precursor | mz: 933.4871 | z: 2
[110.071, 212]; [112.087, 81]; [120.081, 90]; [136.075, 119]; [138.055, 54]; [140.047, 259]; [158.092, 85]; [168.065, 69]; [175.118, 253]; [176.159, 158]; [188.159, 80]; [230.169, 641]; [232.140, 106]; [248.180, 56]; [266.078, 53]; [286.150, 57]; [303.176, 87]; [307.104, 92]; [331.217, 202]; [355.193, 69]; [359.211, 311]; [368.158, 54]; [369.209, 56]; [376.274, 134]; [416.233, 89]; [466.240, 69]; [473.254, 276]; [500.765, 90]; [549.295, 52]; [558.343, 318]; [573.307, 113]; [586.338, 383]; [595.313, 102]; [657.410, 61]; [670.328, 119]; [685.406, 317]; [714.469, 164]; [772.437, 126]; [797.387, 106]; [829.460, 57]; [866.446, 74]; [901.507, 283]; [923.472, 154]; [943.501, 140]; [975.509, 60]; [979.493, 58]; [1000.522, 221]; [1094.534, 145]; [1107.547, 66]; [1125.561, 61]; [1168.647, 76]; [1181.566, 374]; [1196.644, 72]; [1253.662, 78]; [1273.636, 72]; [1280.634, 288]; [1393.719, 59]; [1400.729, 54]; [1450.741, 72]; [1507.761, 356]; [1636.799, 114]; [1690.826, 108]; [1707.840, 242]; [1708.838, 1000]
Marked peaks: tag ion 230.17, b4 586.34, y12 1181.57, y16 1507.76, a4 558.34, b5 685.41, b1 359.21, y13 1280.63, b3 473.25, y1 175.12, b9 1000.52, a1 331.22, y9 923.47, y11 1094.53, b8 943.50, b6 772.44, y6 670.33, Y immonium 136.08, y2 232.14, F immonium 120.08, b2 416.23, y3 303.18, y1-17 158.09, R-17 immonium 112.09, b12 1253.66, a11 1168.65, y8 866.45, y15 1450.74, b11 1196.64, y4 466.24, a5 657.41, y14 1393.72, y3-17 286.15, b7 829.46, int(GFY) 368.16, b13 1400.73
First choice: [+229.1629]-EGGIVSGNGPVGFYAGR - 99%
PTMs: a TMT 6/10/11-plex tag on the N-terminus
Molecular formula: C80[13C]4H129N22[15N]O25
Theoretical neutral mass: 1864.9635 Da
Mass error: -2.0 ppm
Matched intensity: 60%
Bond coverage: 15 of 16
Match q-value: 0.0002
Protein match: Tudor domain-containing protein (NEMVEDRAFT_v1g247841, A7SWQ8)
Location: 33-49
Neutral mass: 1864.960 Da
Residues the ladder does not order: P10-V11

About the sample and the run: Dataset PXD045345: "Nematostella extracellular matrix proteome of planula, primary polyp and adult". The sample under study is from Nematostella vectensis. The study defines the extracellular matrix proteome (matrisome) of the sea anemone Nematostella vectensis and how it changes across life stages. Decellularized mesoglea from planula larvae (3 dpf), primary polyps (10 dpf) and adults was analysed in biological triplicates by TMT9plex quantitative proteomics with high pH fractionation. Sample details: material: decellularized mesoglea (extracellular matrix). The proteins underwent trypsin digestion. What were the spectra measured on? Q Exactive.